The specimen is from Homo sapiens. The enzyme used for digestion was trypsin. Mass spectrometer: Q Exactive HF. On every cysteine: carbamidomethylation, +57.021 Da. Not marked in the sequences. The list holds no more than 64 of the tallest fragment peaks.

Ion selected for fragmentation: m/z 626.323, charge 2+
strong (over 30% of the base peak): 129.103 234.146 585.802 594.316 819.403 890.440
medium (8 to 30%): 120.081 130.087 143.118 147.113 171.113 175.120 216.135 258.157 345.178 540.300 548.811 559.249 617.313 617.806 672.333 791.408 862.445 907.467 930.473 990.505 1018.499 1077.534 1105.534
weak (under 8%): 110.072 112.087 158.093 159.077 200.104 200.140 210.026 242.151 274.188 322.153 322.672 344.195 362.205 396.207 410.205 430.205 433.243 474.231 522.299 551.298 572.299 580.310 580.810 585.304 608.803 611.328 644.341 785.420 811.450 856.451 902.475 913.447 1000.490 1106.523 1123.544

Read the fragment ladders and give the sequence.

The precursor m/z of 626.323 at charge 2+ translates to a neutral mass of 1250.631 Da.

Beginning at water plus a proton (19.018), read the y ions from the C-terminus:
y1 147.113: +128.095 = K
y2 234.146: +87.033 = S
y3 362.205: +128.059 = Q
y4 433.243: +71.038 = A
y5 580.310: +147.067 = F
Interval from the last y ion to the full peptide (MH+): 671.33 = an open gap

With a proton (1.007) as the starting point, the b ladder from the N-terminus reads:
b2 159.077: +158.070 = possibly A + S, or G + T
b4 430.205: +271.128 = possibly D + R
b5 559.249: +129.044 = E
b6 672.333: +113.084 = L/I
b7 819.403: +147.070 = F
b8 890.440: +71.037 = A
b9 1018.499: +128.059 = Q
b10 1105.534: +87.035 = S
From the last b ion up to MH+ less water: 128.09 = K

Partial sequence: [158.070][271.128]ELFAQSK. Any L could be I.

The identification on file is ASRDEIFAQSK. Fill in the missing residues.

The gap of 158.070 is AS, calculated 158.069.
The gap of 271.128 is RD, calculated 271.128.
Calculated mass 1250.626 Da; observed 1250.631 Da.

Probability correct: 0.99
Explained peaks: {"890.440": "b8+", "234.146": "y2+", "819.403": "b7+", "129.103": "y1-H2O+", "1018.499": "b9+", "672.333": "b6+", "147.113": "y1+", "120.081": "F immonium", "617.806": "precursor-NH3++", "862.445": "a8+", "990.505": "a9+", "559.249": "b5+", "130.087": "y1-NH3+", "345.178": "y3-NH3+", "791.408": "a7+", "617.313": "precursor-H2O++", "1077.534": "a10+", "216.135": "y2-H2O+", "1105.534": "b10+", "433.243": "y4+", "344.195": "y3-H2O+", "580.310": "y5+", "362.205": "y3+", "200.104": "internal AQ", "410.205": "b7++", "430.205": "b4+", "644.341": "a6+", "159.077": "b2+", "112.087": "R-NH3 immonium", "1000.490": "b9-H2O+"}